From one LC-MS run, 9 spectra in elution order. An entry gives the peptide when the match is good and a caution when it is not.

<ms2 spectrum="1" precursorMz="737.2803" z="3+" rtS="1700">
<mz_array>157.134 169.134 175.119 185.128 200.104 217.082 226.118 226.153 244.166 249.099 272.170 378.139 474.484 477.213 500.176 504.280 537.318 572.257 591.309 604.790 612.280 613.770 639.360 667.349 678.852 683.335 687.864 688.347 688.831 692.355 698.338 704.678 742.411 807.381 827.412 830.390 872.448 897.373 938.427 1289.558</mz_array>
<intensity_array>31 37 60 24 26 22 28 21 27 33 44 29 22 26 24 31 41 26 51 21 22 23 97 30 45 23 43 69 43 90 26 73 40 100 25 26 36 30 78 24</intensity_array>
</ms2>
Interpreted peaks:
| m/z | ion |
|---|---|
| 175.119 | y_1 |
| 200.104 | b_2 |
| 504.280 | y_4 |
| 591.309 | y_5 |
| 692.355 | y_6 |
| 807.381 | y_7 |
| 938.427 | y_8 |
Sequence: AQS[Phospho]NGSGN[Deamidated]GSDSEMDTSSLER
Conf.: 45%
Alternatives: AQS[Phospho]N[Deamidated]GSGNGSDSEMDTSSLER (35%); another sequence or form (20%)

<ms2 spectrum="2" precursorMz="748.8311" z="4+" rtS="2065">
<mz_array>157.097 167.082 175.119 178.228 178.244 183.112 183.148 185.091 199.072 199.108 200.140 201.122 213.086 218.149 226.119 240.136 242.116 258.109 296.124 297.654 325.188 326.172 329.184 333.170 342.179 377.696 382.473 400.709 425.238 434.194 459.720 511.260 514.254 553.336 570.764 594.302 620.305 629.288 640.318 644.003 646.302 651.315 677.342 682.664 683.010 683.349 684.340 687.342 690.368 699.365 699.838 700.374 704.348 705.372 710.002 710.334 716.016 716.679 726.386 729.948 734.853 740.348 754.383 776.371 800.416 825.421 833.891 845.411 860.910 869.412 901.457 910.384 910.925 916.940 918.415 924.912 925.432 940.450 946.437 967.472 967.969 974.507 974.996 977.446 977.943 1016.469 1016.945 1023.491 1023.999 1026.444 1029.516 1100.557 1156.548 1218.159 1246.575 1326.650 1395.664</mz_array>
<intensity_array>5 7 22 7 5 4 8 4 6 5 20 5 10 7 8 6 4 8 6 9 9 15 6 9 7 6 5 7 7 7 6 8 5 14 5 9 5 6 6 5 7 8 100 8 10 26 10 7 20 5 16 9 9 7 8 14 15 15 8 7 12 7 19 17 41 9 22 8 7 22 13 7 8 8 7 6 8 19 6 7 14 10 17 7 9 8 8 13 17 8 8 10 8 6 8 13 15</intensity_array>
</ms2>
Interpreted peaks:
| m/z | ion |
|---|---|
| 175.119 | y_1 |
| 226.119 | int GPA |
| 258.109 | int AAD |
| 297.654 | b_6-H2O²⁺ |
| 333.170 | b_7-H2O²⁺ |
| 342.179 | b_7²⁺ |
| 377.696 | b_8²⁺ |
| 511.260 | b_5 |
| 594.302 | b_6-H2O |
| 620.305 | y_11-NH3²⁺ |
| 677.342 | y_12²⁺ |
| 683.349 | b_7 |
| 726.386 | a_8 |
| 734.853 | y_13²⁺ |
| 754.383 | b_8 |
| 776.371 | y_14-H3PO4²⁺ |
| 825.421 | b_9 |
| 833.891 | y_15-H3PO4²⁺ |
| 869.412 | y_16-H3PO4²⁺ |
| 940.450 | b_10 |
| 977.446 | y_18-H3PO4²⁺ |
| 977.943 | y_18-H3PO4²⁺ 13C |
Sequence: RGPAETAAADSEADT[Phospho]DPEEERIEAGPAR via the M+1 peak
Conf.: 90%
PTMs: phosphorylation on T15
Source protein: F-box only protein 31 (Fbxo31, Q3TQF0)
Protein's organism: Mus musculus

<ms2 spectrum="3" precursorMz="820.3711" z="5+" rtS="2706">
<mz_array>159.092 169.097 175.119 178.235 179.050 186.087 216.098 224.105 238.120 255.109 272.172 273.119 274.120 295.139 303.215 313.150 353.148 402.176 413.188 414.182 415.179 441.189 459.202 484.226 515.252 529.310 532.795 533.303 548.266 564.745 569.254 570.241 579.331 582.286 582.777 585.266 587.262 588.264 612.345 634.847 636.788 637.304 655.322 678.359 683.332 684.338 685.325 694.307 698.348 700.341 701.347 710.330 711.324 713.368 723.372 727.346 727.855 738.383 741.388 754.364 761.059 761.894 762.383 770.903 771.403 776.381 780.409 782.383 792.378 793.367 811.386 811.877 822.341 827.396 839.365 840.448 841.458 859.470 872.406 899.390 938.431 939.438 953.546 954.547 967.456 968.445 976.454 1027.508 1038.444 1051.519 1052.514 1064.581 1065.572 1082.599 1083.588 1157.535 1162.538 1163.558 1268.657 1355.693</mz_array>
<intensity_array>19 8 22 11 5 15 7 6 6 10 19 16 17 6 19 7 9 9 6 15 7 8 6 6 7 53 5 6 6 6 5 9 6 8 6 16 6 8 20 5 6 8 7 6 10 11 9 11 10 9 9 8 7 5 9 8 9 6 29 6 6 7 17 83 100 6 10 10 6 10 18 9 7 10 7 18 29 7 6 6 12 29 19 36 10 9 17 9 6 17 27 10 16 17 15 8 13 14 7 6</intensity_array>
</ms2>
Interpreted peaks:
| m/z | ion |
|---|---|
| 175.119 | y_1 |
| 224.105 | b_3-H2O |
| 272.172 | y_2 |
| 295.139 | b_4-H2O |
| 313.150 | b_4 |
| 515.252 | y_9-H3PO4²⁺ |
| 579.331 | y_5 |
| 585.266 | b_7 |
| 636.788 | y_12-H3PO4²⁺ |
| 694.307 | y_13-H3PO4²⁺ |
| 698.348 | b_8 |
| 792.378 | y_15-H3PO4²⁺ |
| 827.396 | b_9 |
| 967.456 | b_11-H2O |
| 968.445 | b_11-NH3 |
| 976.454 | y_19-H3PO4²⁺ |
Sequence: SPGASGQLEASSPSQGSVEYKPSPSPVDAGDS[Phospho]DHEGHIPR via the M+1 peak
Conf.: 80%
Alternatives: SPGASGQLEASSPSQGSVEYKPS[Phospho]PSPVDAGDSDHEGHIPR via the M+1 peak (5%); another sequence or form (15%)
Source protein: Kinase non-catalytic C-lobe domain-containing protein 1 (Kndc1, Q0KK55)
Protein's organism: Mus musculus

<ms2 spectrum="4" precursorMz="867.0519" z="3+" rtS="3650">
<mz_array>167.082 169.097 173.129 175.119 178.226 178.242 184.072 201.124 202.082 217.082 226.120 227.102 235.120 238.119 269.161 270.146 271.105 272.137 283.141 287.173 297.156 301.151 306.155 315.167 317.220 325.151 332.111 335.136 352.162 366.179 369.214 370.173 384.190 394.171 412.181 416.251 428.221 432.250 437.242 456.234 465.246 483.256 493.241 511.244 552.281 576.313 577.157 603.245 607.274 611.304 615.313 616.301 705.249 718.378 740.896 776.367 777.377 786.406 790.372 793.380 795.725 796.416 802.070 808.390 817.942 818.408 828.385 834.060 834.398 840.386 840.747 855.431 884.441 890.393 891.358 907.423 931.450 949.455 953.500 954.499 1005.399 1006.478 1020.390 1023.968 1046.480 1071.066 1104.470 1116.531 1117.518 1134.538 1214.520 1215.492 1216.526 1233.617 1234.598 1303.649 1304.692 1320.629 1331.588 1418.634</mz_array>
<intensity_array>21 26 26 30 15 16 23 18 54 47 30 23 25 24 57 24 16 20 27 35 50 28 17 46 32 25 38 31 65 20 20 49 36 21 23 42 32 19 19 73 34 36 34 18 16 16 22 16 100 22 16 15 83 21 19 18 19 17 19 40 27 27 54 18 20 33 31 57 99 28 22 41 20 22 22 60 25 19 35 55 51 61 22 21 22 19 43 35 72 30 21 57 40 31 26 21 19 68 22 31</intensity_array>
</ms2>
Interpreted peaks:
| m/z | ion |
|---|---|
| 317.220 | y_3 |
| 428.221 | y_8²⁺ |
| 432.250 | y_4 |
| 718.378 | y_7 |
| 740.896 | y_14²⁺ |
| 796.416 | y_15-H2O²⁺ |
| 834.060 | prec-H3PO4³⁺ |
| 834.398 | prec-H3PO4³⁺ 13C |
| 855.431 | y_8 |
| 891.358 | b_8-H3PO4 |
| 954.499 | y_9 |
| 1020.390 | b_9-H3PO4 |
Sequence: S[Phospho]SSS[Phospho]VHLMEPQTTVVHNATDGIK via the M+1 peak
Conf.: 20%
Alternatives: S[Phospho]S[Phospho]SSVHLMEPQTTVVHNATDGIK via the M+1 peak (15%); S[Phospho]SS[Phospho]SVHLMEPQTTVVHNATDGIK via the M+1 peak (15%); SS[Phospho]S[Phospho]SVHLMEPQTTVVHNATDGIK via the M+1 peak (5%); another sequence or form (45%)

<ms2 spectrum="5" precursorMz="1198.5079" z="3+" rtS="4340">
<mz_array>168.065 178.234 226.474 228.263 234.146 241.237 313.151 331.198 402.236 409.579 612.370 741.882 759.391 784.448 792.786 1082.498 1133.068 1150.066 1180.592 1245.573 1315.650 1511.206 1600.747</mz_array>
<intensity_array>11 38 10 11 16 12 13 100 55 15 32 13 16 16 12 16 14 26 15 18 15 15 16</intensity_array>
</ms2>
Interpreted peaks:
| m/z | ion |
|---|---|
| 234.146 | y_2 |
| 313.151 | int NPT |
| 331.198 | y_3 |
| 402.236 | y_4 |
| 612.370 | y_6 |
| 1082.498 | y_11-H3PO4 |
| 1245.573 | y_12-H3PO4 |
Sequence: YMAENPTAGVVQEEEEDNLEYDS[Phospho]DGNPIAPSK via the M+2 peak
Conf.: 60%
Alternatives: another sequence or form (40%)

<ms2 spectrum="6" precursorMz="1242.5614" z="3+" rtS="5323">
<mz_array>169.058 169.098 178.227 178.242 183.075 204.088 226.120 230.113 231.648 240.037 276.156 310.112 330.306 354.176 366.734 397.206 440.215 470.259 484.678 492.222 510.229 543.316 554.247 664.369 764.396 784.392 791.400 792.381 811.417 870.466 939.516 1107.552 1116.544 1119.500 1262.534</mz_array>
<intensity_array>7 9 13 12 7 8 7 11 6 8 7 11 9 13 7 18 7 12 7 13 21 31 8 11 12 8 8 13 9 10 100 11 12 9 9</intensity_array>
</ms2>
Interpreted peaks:
| m/z | ion |
|---|---|
| 169.098 | int PA |
| 276.156 | y_2 |
| 310.112 | b_3 |
| 397.206 | int PPTT |
| 470.259 | y_9²⁺ |
| 492.222 | b_5-H2O |
| 510.229 | b_5 |
| 543.316 | y_5 |
| 791.400 | b_8 |
| 939.516 | y_9 |
Sequence: GHDLSPLASDILTNTSGS[Phospho]MDEGDDYLPPTTPAVEK via the M+2 peak
Conf.: 10%
Alternatives: GHDLSPLASDILTNTS[Phospho]GSMDEGDDYLPPTTPAVEK via the M+2 peak (10%); GHDLSPLAS[Phospho]DILTNTSGSMDEGDDYLPPTTPAVEK via the M+2 peak (10%); GHDLSPLASDILTNTSGSMDEGDDY[Phospho]LPPTTPAVEK via the M+2 peak (5%); another sequence or form (65%)

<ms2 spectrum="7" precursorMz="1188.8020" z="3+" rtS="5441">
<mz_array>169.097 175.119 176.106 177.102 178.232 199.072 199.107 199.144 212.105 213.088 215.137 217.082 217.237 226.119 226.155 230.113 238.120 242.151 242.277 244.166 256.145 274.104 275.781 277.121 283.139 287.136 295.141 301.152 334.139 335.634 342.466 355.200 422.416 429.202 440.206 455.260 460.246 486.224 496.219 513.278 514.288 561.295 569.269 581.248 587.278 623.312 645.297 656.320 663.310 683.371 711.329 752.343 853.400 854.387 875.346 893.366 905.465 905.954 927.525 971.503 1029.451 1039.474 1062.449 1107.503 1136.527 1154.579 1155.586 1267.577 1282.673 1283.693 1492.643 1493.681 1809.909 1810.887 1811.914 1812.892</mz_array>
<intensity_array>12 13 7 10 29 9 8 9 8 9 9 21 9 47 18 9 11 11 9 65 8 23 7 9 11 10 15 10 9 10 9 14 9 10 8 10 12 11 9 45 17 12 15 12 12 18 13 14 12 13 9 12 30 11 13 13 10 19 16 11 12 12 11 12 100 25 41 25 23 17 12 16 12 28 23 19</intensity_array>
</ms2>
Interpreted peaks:
| m/z | ion |
|---|---|
| 199.072 | b_2-H2O |
| 217.082 | b_2 |
| 226.155 | y_2-H2O |
| 244.166 | y_2 |
| 274.104 | b_3 |
| 287.136 | int SAQ |
| 334.139 | int EGF |
| 355.200 | y_3-H2O |
| 460.246 | y_4 |
| 623.312 | y_5 |
| 645.297 | b_6-H2O |
| 663.310 | b_6 |
| 752.343 | y_6 |
| 853.400 | y_7 |
| 1039.474 | y_8 |
| 1136.527 | y_9 |
| 1267.577 | y_10 |
Sequence: SEGFELYNNSAQNGS[Phospho]PES[Phospho]PQMPWTEYSEPK via the M+1 peak
Conf.: 40%
Alternatives: SEGFELYNNS[Phospho]AQNGSPES[Phospho]PQMPWTEYSEPK via the M+1 peak (15%); SEGFELY[Phospho]NNS[Phospho]AQN[Deamidated]GSPESPQMPWTEYSEPK (10%); SEGFELYNNS[Phospho]AQNGS[Phospho]PESPQMPWTEYSEPK via the M+1 peak (10%); another sequence or form (25%)

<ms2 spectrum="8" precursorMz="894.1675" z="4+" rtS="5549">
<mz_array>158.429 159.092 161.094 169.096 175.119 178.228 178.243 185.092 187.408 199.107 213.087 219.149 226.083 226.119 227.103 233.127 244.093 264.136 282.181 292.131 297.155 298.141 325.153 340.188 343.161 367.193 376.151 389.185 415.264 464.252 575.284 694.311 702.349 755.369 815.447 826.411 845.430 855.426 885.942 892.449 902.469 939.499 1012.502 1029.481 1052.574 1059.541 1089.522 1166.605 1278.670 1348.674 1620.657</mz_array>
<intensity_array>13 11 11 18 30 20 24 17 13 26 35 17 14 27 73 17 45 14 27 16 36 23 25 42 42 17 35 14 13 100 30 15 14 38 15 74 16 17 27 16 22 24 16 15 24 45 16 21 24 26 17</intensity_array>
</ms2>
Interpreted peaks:
| m/z | ion |
|---|---|
| 226.083 | b_2-H2O |
| 244.093 | b_2 |
| 282.181 | int IAP |
| 298.141 | int APE |
| 325.153 | b_3-H2O |
| 340.188 | int PEI |
| 343.161 | b_3 |
| 367.193 | y_3 |
| 376.151 | int PDY |
| 389.185 | int YQP |
| 464.252 | y_4 |
| 575.284 | y_5-NH3 |
| 755.369 | y_6 |
| 826.411 | y_7 |
| 939.499 | y_8 |
| 1029.481 | y_18-H2O²⁺ |
| 1052.574 | y_9 |
| 1089.522 | b_10 |
| 1278.670 | y_11 |
Sequence: ENVFPGSTTRTFC[Carbamidomethyl]GT[Phospho]PDYIAPEIIAYQPYGK via the M+1 peak
Conf.: 35%
Alternatives: ENVFPGSTTRTFC[Carbamidomethyl]GTPDY[Phospho]IAPEIIAYQPYGK via the M+1 peak (15%); ENVFPGS[Phospho]TTRTFC[Carbamidomethyl]GTPDYIAPEIIAYQPYGK via the M+1 peak (15%); ENVFPGSTTRT[Phospho]FC[Carbamidomethyl]GTPDYIAPEIIAYQPYGK via the M+1 peak (10%); another sequence or form (25%)

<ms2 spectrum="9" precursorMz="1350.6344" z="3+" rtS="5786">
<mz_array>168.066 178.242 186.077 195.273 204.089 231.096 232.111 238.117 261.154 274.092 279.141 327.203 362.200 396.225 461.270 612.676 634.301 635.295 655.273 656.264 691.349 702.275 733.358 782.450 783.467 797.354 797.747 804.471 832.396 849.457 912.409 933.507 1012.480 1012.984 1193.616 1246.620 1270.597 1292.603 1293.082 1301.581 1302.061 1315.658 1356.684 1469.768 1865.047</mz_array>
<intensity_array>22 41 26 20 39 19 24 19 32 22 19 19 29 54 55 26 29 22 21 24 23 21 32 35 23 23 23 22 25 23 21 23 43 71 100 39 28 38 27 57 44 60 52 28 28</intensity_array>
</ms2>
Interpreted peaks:
| m/z | ion |
|---|---|
| 261.154 | y_2 |
| 362.200 | y_3 |
| 396.225 | int PGLQ |
| 461.270 | y_4 |
| 733.358 | int PYEMLV |
| 782.450 | b_7-H3PO4 |
| 804.471 | y_7 |
| 933.507 | y_8 |
| 1193.616 | y_10 |
| 1246.620 | b_11-H3PO4 |
| 1356.684 | y_11 |
| 1469.768 | y_12 |
Sequence: T[Phospho]TLSRLQSTEFS[Phospho]PSGSEAGSPGLQIYPYEMLVVTNK via the M+2 peak
Conf.: 15%
Alternatives: TTLS[Phospho]RLQSTEFS[Phospho]PSGSEAGSPGLQIYPYEMLVVTNK via the M+2 peak (15%); TTLS[Phospho]RLQSTEFSPSGSEAGS[Phospho]PGLQIYPYEMLVVTNK via the M+2 peak (10%); TT[Phospho]LSRLQSTEFS[Phospho]PSGSEAGSPGLQIYPYEMLVVTNK via the M+2 peak (10%); another sequence or form (50%)

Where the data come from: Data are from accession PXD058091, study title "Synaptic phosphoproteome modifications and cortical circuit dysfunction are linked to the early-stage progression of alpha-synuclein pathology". Sample origin: Mus musculus. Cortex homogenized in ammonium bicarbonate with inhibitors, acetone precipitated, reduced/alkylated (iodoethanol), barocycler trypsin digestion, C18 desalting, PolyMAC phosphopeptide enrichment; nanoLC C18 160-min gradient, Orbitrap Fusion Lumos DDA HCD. Sample details: strain: C57; material: sensorimotor cortex homogenate; treatment: monomeric alpha-synuclein (control); time: 3 months post-injection; extract: phosphopeptide enrichment (PolyMAC). Protease used: trypsin. Spectra were recorded on Orbitrap Fusion Lumos using HCD fragmentation.